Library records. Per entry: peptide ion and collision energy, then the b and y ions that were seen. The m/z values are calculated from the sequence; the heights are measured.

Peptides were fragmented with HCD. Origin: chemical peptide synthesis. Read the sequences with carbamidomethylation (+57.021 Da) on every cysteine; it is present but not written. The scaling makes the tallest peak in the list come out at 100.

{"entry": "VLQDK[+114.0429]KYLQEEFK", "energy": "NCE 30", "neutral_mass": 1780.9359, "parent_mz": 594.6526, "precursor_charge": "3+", "data": [[147.113, 11, "y1"], [213.160, 32, "b2"], [294.181, 30, "y2"], [341.218, 4, "b3"], [397.208, 1, "y6(2+)"], [423.224, 8, "y3"], [456.245, 3, "b4"], [495.274, 2, "b7(2+)"], [542.787, 3, "y8(2+)"], [551.816, 2, "b8(2+)"], [552.266, 12, "y4"], [663.856, 42, "y9(2+)"], [680.325, 22, "y5"], [698.383, 2, "b5"], [721.370, 49, "y10(2+)"], [744.888, 2, "b11(2+)"], [785.399, 100, "y11(2+)"], [793.409, 18, "y6"], [826.478, 1, "b6"], [841.941, 89, "y12(2+)"], [956.472, 21, "y7"], [1084.567, 9, "y8"], [1326.705, 2, "y9"], [1441.732, 2, "y10"]]}

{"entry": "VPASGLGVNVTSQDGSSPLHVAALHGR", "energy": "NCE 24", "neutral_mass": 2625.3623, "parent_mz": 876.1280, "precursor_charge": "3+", "data": [[175.119, 4, "y1"], [197.128, 22, "b2"], [232.140, 7, "y2"], [268.166, 22, "b3"], [355.198, 11, "b4"], [369.199, 9, "y3"], [412.219, 11, "b5"], [430.746, 11, "y8(2+)"], [482.283, 4, "y4"], [525.303, 41, "b6"], [535.815, 24, "y10(2+)"], [553.320, 9, "y5"], [579.331, 11, "y11(2+)"], [582.325, 17, "b7"], [624.358, 26, "y6"], [651.357, 43, "y13(2+)"], [681.393, 28, "b8"], [708.871, 4, "y14(2+)"], [723.426, 15, "y7"], [772.900, 4, "y15(2+)"], [795.436, 9, "b9"], [816.416, 13, "y16(2+)"], [860.485, 11, "y8"], [866.940, 54, "y17(2+)"], [894.504, 15, "b10"], [916.474, 24, "y18(2+)"], [952.479, 17, "b20(2+)"], [973.496, 72, "y19(2+)"], [995.552, 4, "b11"], [1002.013, 7, "b21(2+)"], [1023.030, 26, "y20(2+)"], [1037.532, 4, "b22(2+)"], [1051.541, 100, "y21(2+)"], [1070.622, 20, "y10"], [1073.050, 7, "b23(2+)"], [1108.083, 20, "y22(2+)"], [1129.592, 7, "b24(2+)"], [1136.593, 41, "y23(2+)"], [1157.654, 4, "y11"], [1180.109, 52, "y24(2+)"], [1198.122, 4, "b25(2+)"], [1210.643, 4, "b13"], [1215.628, 50, "y25(2+)"], [1226.633, 4, "b26(2+)"], [1264.154, 7, "y26(2+)"], [1301.707, 7, "y13"], [1325.670, 13, "b14"]]}

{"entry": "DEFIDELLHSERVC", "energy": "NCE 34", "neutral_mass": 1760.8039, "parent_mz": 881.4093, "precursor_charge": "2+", "data": [[179.048, 27, "y1"], [245.077, 100, "b2"], [278.117, 3, "y2"], [392.145, 51, "b3"], [434.218, 16, "y3"], [450.721, 4, "y7(2+)"], [505.229, 18, "b4"], [507.263, 4, "y8(2+)"], [563.261, 14, "y4"], [571.785, 7, "y9(2+)"], [620.256, 8, "b5"], [629.298, 8, "y10(2+)"], [650.293, 53, "y5"], [685.840, 8, "y11(2+)"], [742.854, 6, "b12(2+)"], [749.299, 16, "b6"], [759.375, 13, "y12(2+)"], [787.352, 84, "y6"], [792.389, 3, "b13(2+)"], [823.896, 3, "y13(2+)"], [862.383, 9, "b7"], [900.436, 51, "y7"], [975.467, 2, "b8"], [1013.520, 28, "y8"], [1112.526, 3, "b9"], [1142.562, 21, "y9"], [1257.589, 56, "y10"], [1370.673, 17, "y11"], [1517.742, 3, "y12"]]}

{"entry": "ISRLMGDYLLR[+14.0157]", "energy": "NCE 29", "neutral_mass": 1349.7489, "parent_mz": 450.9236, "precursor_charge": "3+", "data": [[189.135, 13, "y1"], [201.123, 1, "b2"], [208.155, 2, "y3(2+)"], [289.687, 1, "y4(2+)"], [302.219, 30, "y2"], [357.224, 5, "b3"], [387.202, 2, "b7(2+)"], [415.303, 33, "y3"], [470.309, 2, "b4"], [575.824, 9, "y9(2+)"], [578.366, 20, "y4"], [601.349, 4, "b5"], [619.340, 100, "y10(2+)"], [658.370, 3, "b6"], [693.393, 5, "y5"], [750.414, 14, "y6"], [773.397, 31, "b7"], [936.461, 11, "b8"], [994.539, 2, "y8"], [1049.545, 2, "b9"]]}

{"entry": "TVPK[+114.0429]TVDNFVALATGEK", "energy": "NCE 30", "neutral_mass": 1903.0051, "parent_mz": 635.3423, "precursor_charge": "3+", "data": [[147.113, 3, "y1"], [201.123, 25, "b2"], [333.177, 7, "y3"], [434.225, 11, "y4"], [505.262, 18, "y5"], [525.285, 1, "y10(2+)"], [540.314, 5, "b4"], [558.788, 1, "b9(2+)"], [618.346, 19, "y6"], [689.383, 59, "y7"], [788.451, 22, "y8"], [803.925, 3, "y14(2+)"], [852.452, 100, "y15(2+)"], [935.520, 4, "y9"], [969.500, 1, "b8"], [1049.563, 3, "y10"], [1116.568, 2, "b9"], [1164.589, 2, "y11"], [1263.658, 1, "y12"], [1364.706, 5, "y13"]]}

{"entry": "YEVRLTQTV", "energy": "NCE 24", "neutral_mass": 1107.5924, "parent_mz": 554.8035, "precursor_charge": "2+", "data": [[118.086, 21, "y1"], [219.134, 100, "y2"], [293.113, 54, "b2"], [347.193, 12, "y3"], [381.711, 3, "b6(2+)"], [392.182, 4, "b3"], [445.740, 33, "b7(2+)"], [448.240, 5, "y4"], [473.272, 8, "y8(2+)"], [496.264, 80, "b8(2+)"], [548.283, 12, "b4"], [561.324, 3, "y5"], [661.367, 16, "b5"], [717.425, 12, "y6"], [762.414, 30, "b6"], [816.494, 37, "y7"], [890.473, 88, "b7"], [945.536, 7, "y8"], [991.521, 25, "b8"]]}

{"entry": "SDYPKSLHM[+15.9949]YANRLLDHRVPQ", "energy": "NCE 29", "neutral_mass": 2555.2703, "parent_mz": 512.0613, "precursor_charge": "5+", "data": [[147.076, 99, "y1"], [203.066, 53, "b2"], [244.129, 86, "y2"], [318.682, 30, "y5(2+)"], [343.198, 11, "y3"], [366.130, 9, "b3"], [376.196, 5, "y6(2+)"], [464.730, 7, "b8(2+)"], [494.604, 9, "y12(3+)"], [543.616, 21, "y13(3+)"], [589.302, 100, "y14(3+)"], [624.352, 25, "y10(2+)"], [626.997, 9, "y15(3+)"], [636.358, 38, "y5"], [640.981, 10, "b16(3+)"], [656.007, 39, "y16(3+)"], [659.871, 19, "y11(2+)"], [698.706, 39, "y17(3+)"], [731.057, 47, "y18(3+)"], [741.402, 35, "y12(2+)"], [814.920, 12, "y13(2+)"]]}

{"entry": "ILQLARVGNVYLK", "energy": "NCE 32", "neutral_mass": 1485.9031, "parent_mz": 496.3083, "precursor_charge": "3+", "data": [[147.113, 21, "y1"], [227.175, 31, "b2"], [260.197, 20, "y2"], [355.234, 4, "b3"], [423.260, 10, "y3"], [510.303, 12, "y9(2+)"], [522.329, 1, "y4"], [566.846, 29, "y10(2+)"], [630.875, 100, "y11(2+)"], [636.372, 1, "y5"], [687.417, 61, "y12(2+)"], [693.393, 2, "y6"], [792.461, 2, "y7"], [1019.600, 2, "y9"], [1132.684, 2, "y10"], [1227.721, 5, "b11"]]}

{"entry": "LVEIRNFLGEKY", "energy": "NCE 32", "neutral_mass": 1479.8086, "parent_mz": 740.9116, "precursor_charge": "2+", "data": [[182.081, 21, "y1"], [213.160, 35, "b2"], [310.176, 68, "y2"], [342.202, 15, "b3"], [436.753, 2, "b7(2+)"], [439.219, 6, "y3"], [496.240, 23, "y4"], [570.314, 12, "y9(2+)"], [586.327, 2, "b10(2+)"], [609.324, 6, "y5"], [611.388, 11, "b5"], [634.835, 10, "y10(2+)"], [650.375, 7, "b11(2+)"], [684.370, 12, "y11(2+)"], [725.430, 9, "b6"], [756.393, 4, "y6"], [870.436, 5, "y7"], [872.499, 23, "b7"], [985.583, 51, "b8"], [1026.537, 7, "y8"], [1042.604, 34, "b9"], [1139.621, 8, "y9"], [1171.647, 100, "b10"], [1268.663, 22, "y10"], [1299.742, 4, "b11"], [1367.732, 4, "y11"]]}

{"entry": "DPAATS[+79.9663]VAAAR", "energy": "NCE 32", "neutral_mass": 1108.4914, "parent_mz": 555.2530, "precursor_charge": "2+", "data": [[175.119, 57, "y1"], [213.087, 72, "b2"], [246.156, 8, "y2"], [284.124, 100, "b3"], [317.193, 14, "y3"], [355.161, 34, "b4"], [388.230, 38, "y4"], [456.209, 5, "b5"], [487.299, 21, "y5"], [497.740, 12, "y10(2+)"], [654.297, 16, "y6"], [826.382, 27, "y8"], [897.419, 20, "y9"], [994.472, 25, "y10"]]}

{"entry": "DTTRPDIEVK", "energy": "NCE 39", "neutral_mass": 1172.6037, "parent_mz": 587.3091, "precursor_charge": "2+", "data": [[147.113, 74, "y1"], [217.082, 6, "b2"], [246.181, 46, "y2"], [343.659, 2, "b6(2+)"], [375.224, 3, "y3"], [400.201, 1, "b7(2+)"], [474.231, 18, "b4"], [488.308, 6, "y4"], [529.796, 4, "y9(2+)"], [571.283, 10, "b5"], [686.310, 89, "b6"], [700.388, 6, "y6"], [799.394, 34, "b7"], [928.437, 100, "b8"], [957.536, 2, "y8"], [1027.505, 9, "b9"]]}

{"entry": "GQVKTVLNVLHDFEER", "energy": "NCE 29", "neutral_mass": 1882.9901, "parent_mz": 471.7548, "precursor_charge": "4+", "data": [[175.119, 10, "y1"], [186.087, 34, "b2"], [285.156, 7, "b3"], [304.162, 26, "y2"], [386.856, 1, "y9(3+)"], [413.251, 8, "b4"], [416.683, 59, "y6(2+)"], [424.551, 1, "y10(3+)"], [433.204, 5, "y3"], [470.285, 1, "b9(2+)"], [473.225, 55, "y7(2+)"], [514.298, 23, "b5"], [522.759, 37, "y8(2+)"], [533.954, 19, "y13(3+)"], [566.977, 12, "y14(3+)"], [579.781, 100, "y9(2+)"], [580.273, 79, "y4"], [595.356, 34, "b11(2+)"], [613.367, 50, "b6"], [636.323, 47, "y10(2+)"], [685.857, 11, "y11(2+)"], [695.299, 45, "y5"], [726.451, 7, "b7"], [736.381, 46, "y12(2+)"], [800.428, 3, "y13(2+)"], [832.358, 56, "y6"], [840.494, 4, "b8"], [945.442, 29, "y7"], [1044.511, 4, "y8"], [1158.554, 4, "y9"], [1271.638, 2, "y10"]]}